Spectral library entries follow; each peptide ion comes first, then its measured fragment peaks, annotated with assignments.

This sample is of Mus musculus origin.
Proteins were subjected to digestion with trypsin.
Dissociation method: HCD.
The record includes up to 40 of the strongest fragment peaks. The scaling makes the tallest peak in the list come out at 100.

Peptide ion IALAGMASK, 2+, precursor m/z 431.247
120.0807 <24.04>
129.1016 <14.39> <y1-H2O>
130.0859 <8.19> <y1-NH3>
136.0757 <21.50>
147.1127 <25.54> <y1>
148.0486 <14.64>
148.0597 <23.13>
148.0709 <21.28>
148.0823 <15.20>
155.4207 <9.92>
157.1337 <64.16> <a2>
173.4358 <64.31>
178.0527 <11.68>
185.1284 <57.71> <b2>
199.1813 <9.66>
234.1458 <20.40> <y2>
234.4740 <11.90>
255.1453 <17.31>
256.1467 <20.35>
260.1041 <12.41> <int AGM>
261.0893 <13.89>
273.1737 <15.25>
305.1823 <26.25> <y3>
331.1441 <15.11> <int AGMA>
338.6957 <9.47>
351.1371 <10.30>
373.8740 <10.73>
382.6620 <10.44>
394.8094 <9.98>
493.2437 <33.62> <y5>
509.8677 <9.86>
564.2796 <58.69> <y6>
675.4128 <39.23>
677.3680 <42.36> <y7>
678.3820 <10.69>
728.4384 <13.09>
745.4547 <28.78>
746.4525 <64.11>
747.4513 <100.00>
748.3925 <47.14> <y8>
Conf.: 0.99

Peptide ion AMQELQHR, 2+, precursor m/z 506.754
127.0779 <6.29>
127.0868 <58.50>
129.1019 <14.40>
140.3053 <7.49>
146.7239 <7.79>
173.4286 <27.15>
173.4464 <51.42>
175.0897 <36.79> <a2>
175.1189 <24.91> <y1>
179.7140 <9.18>
190.9221 <10.11>
203.0846 <15.98> <b2>
205.0269 <10.41>
312.1786 <16.05> <y2>
377.4354 <10.58>
396.7101 <17.76> <y6-H2O²⁺>
397.2033 <20.68> <y6-NH3²⁺>
440.2361 <20.08> <y3>
454.5874 <11.29>
471.2325 <9.81> <y7²⁺>
487.1999 <65.92>
553.3249 <39.53> <y4>
682.3637 <60.94> <y5>
793.3934 <51.76> <y6-NH3>
810.4237 <100.00> <y6>
Conf.: 0.99

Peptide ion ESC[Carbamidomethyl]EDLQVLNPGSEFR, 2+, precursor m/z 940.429
133.0425 <8.86> <imm. C(cam)>
173.4274 <9.84>
173.4464 <21.47>
175.1181 <8.45> <y1>
199.0713 <6.30> <b2-H2O>
290.0797 <6.94> <int C[Carbamidomethyl]E>
322.1870 <10.57> <y2>
341.0912 <14.38>
359.1015 <19.30> <b3-H2O>
377.1124 <5.66> <b3>
387.0965 <5.91> <int C[Carbamidomethyl]ED-H2O>
405.1076 <18.71> <int C[Carbamidomethyl]ED>
435.2710 <5.24>
488.1454 <5.75> <b4-H2O>
492.1429 <6.38> <int SC[Carbamidomethyl]ED>
585.1631 <9.92>
595.2836 <6.23> <y5>
603.1716 <24.61> <b5-H2O>
621.1862 <8.25> <b5>
675.3105 <8.44> <y6-NH3>
692.3370 <100.00> <y6>
734.2726 <6.77> <b6>
789.3576 <8.45> <y7-NH3>
806.3802 <58.06> <y7>
895.4138 <6.75>
919.4666 <65.19> <y8>
943.3929 <5.33> <b8-H2O>
961.4145 <5.36>
1018.5328 <43.75> <y9>
1024.4661 <7.48>
1095.4941 <13.75>
1129.5642 <7.71> <y10-NH3>
1146.5905 <34.84> <y10>
1166.5250 <16.92>
1237.5801 <16.66>
1259.6854 <13.42> <y11>
1308.6074 <18.33>
1374.6969 <11.40> <y12>
1379.6484 <10.18>
1504.7466 <7.03>
Conf.: 0.99